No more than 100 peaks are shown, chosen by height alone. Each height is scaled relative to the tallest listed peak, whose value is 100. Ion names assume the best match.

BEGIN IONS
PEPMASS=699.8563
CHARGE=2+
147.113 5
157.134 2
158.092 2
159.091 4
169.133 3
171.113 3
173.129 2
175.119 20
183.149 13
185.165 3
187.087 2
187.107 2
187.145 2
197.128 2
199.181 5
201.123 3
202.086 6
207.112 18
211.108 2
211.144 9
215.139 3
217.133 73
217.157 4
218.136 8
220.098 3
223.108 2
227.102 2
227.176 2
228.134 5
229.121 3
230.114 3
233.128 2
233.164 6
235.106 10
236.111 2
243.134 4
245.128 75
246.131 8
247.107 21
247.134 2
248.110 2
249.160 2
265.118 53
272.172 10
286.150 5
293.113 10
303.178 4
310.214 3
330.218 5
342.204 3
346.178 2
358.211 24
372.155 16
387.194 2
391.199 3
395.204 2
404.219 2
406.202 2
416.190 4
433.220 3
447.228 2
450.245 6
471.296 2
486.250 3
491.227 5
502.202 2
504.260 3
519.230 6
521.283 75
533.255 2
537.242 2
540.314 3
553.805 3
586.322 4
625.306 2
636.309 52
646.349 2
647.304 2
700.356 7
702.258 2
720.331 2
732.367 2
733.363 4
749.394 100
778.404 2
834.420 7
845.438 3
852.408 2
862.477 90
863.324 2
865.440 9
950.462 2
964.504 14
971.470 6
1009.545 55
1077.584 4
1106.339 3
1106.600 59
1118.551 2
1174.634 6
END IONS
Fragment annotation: [(175.12, "y1+"), (303.18, "y2+"), (450.25, "y3+"), (521.28, "y4+"), (636.31, "y5+"), (749.39, "y6+"), (862.48, "y7+"), (1009.55, "y8+"), (1106.60, "y9+"), (553.81, "y9++"), (293.11, "b2+"), (158.09, "y1-NH3+"), (286.15, "y2-NH3+"), (433.22, "y3-NH3+"), (504.26, "y4-NH3+"), (732.37, "y6-NH3+"), (372.16, "b3-H2O+"), (265.12, "a2+"), (199.18, "int(IL-CO)"), (217.13, "int(PF-CO)"), (227.18, "int(IL)"), (245.13, "int(PF)"), (342.20, "int(ILD)"), (358.21, "int(PFI)"), (471.30, "int(PFIL)"), (586.32, "int(PFILD)"), (218.14, "int(PF-CO) isotope"), (246.13, "int(PF) isotope"), (247.13, "int(PF) 2nd isotope")]
Leading candidate: EYPFILDAFQR - very high
Chemical formula: C67H95N15O18 | Theoretical neutral mass: 1397.6980 Da | Bond coverage: 9 of 10 | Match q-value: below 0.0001 | Species: Homo sapiens | Precursor neutral mass: 1397.698 Da | Order not shown by the fragments: E1-Y2

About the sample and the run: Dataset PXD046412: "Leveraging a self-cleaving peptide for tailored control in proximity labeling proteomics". Sample species: Homo sapiens. Experimental condition: material: cells; extract: streptavidin pull-down of biotinylated proteins. The proteins underwent trypsin digestion. Data were collected on Q Exactive HF. These are deconvoluted peaks, so an ion of higher charge, the precursor included, can appear at its 1+ m/z.